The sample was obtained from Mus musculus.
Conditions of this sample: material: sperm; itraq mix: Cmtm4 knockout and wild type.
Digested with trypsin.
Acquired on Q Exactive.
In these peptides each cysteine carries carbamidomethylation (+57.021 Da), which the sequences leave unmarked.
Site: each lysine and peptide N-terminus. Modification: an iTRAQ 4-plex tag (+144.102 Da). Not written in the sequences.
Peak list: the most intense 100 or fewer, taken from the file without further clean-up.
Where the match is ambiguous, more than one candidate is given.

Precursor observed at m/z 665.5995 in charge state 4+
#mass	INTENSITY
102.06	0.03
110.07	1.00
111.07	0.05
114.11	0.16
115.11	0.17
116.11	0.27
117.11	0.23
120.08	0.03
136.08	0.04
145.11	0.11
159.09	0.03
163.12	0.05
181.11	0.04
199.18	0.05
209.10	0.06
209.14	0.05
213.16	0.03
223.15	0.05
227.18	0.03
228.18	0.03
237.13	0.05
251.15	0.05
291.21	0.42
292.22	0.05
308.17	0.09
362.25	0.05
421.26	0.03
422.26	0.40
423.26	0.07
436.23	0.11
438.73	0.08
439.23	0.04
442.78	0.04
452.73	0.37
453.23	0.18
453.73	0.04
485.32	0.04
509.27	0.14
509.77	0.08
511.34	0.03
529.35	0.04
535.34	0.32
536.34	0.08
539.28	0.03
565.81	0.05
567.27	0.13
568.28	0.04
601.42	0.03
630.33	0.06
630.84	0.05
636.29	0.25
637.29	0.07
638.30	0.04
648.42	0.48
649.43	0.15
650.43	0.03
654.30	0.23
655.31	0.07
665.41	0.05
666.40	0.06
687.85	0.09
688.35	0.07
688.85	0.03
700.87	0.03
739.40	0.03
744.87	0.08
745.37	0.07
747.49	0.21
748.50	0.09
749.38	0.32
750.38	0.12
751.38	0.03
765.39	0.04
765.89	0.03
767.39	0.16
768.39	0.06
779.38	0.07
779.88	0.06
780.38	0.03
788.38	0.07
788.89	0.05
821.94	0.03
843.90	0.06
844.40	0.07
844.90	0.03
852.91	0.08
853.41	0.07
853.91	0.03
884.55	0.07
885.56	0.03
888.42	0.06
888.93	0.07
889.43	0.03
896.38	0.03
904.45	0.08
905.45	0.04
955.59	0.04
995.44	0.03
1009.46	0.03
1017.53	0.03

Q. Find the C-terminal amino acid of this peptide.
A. Lysine (K).

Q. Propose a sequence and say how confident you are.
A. YQMSIHLLEDNSEAHVLLMK
ID confidence: 0.99

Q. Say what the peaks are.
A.
291.21	y1+ +K
422.26	y2+ +M
535.34	y3+ +L
648.42	y4+ +L
747.49	y5+ +V
884.55	y6+ +H
442.78	y6++
955.59	y7+ +A
700.87	y11++
765.39	y12++ +E
821.94	y13++ +L
308.17	b1+ +Y
436.23	b2+ +Q
567.27	b3+ +M
654.30	b4+ +S
767.39	b5+ +I
904.45	b6+ +H
452.73	b6++
1017.53	b7+ +L
509.27	b7++
565.81	b8++ +L
630.33	b9++ +E
687.85	b10++ +D
744.87	b11++ +N
788.38	b12++ +S
852.91	b13++ +E
888.42	b14++ +A
636.29	b4-H2O+
749.38	b5-H2O+
779.38	b12-H2O++
843.90	b13-H2O++
539.28	a3+
739.40	a5+
181.11	internal AH-CO
199.18	internal LL-CO
209.10	internal AH
209.14	internal HV-CO
213.16	internal VL
223.15	internal IH-CO
227.18	internal LL
237.13	internal HV
251.15	internal IH
421.26	internal AHVL
102.06	immonium E
110.07	immonium H
136.08	immonium Y
145.11	whole tag
114.11	tag reporter
115.11	tag reporter
116.11	tag reporter
117.11	tag reporter
111.07	immonium H M+1
292.22	y1+ M+1
423.26	y2+ M+1
453.23	b6++ M+1
453.73	b6++ M+2
509.77	b7++ M+1
536.34	y3+ M+1
568.28	b3+ M+1
630.84	b9++ M+1
637.29	b4-H2O+ M+1
638.30	b4-H2O+ M+2
649.43	y4+ M+1
650.43	y4+ M+2
655.31	b4+ M+1
688.35	b10++ M+1
688.85	b10++ M+2
745.37	b11++ M+1
748.50	y5+ M+1
750.38	b5-H2O+ M+1
751.38	b5-H2O+ M+2
765.89	y12++ M+1
768.39	b5+ M+1
779.88	b12-H2O++ M+1
780.38	b12-H2O++ M+2
788.89	b12++ M+1
844.40	b13-H2O++ M+1
844.90	b13-H2O++ M+2
853.41	b13++ M+1
853.91	b13++ M+2
885.56	y6+ M+1
888.93	b14++ M+1
889.43	b14++ M+2
905.45	b6+ M+1